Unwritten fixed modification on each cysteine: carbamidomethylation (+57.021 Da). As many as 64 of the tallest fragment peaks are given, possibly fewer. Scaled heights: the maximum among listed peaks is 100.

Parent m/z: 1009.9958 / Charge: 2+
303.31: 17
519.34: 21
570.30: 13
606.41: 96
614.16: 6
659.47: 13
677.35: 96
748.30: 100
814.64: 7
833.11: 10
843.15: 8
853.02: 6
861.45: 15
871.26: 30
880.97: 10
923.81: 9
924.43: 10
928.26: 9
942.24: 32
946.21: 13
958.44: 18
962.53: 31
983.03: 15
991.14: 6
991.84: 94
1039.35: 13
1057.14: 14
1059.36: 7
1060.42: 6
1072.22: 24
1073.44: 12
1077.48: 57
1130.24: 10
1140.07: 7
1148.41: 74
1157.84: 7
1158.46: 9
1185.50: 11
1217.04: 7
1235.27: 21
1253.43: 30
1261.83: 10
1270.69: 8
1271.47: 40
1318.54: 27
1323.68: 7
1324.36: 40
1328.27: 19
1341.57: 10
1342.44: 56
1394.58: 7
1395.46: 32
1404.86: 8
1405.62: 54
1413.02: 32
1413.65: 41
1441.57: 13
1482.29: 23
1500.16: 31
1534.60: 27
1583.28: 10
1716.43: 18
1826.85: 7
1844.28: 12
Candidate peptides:
  EELLESGLADTLAASTDQR (99%)
PTMs: none
Formula: C83H139N23O35
Calculated mass: 2017.9804 Da
Precursor mass error: -1.7 ppm
Explained intensity: 57%
Bond coverage: 13 of 18
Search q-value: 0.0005
Taxon: Oryza sativa
Order not shown by the fragments: G7-L8, T16-D17, Q18-R19
What each peak is: 748.30: y7 | 606.41: y5 | 677.35: y6 | 1148.41: y11 | 1077.48: y10 | 1342.44: b13 | 1405.62: y14 | 1413.65: b14 | 1271.47: b12 | 942.24: b9 | 962.53: y9 | 871.26: b8 | 1318.54: y13 | 1534.60: y15 | 519.34: y4 | 303.31: y2 | 861.45: y8 | 1039.35: b10-H2O | 924.43: b9-H2O | 880.97: y17 2+ | 1158.46: b11 | 1826.85: b18-H2O | 1059.36: y10-H2O | 614.16: b5

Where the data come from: Material from Oryza sativa was analysed. Sample details: material: undifferentiated cultured cells; extract: tryptic digest; fraction: SCX fraction 1. Cleavage enzyme: trypsin. Acquired on LTQ Orbitrap. Fragment masses are of low resolution, good to about 0.5 m/z.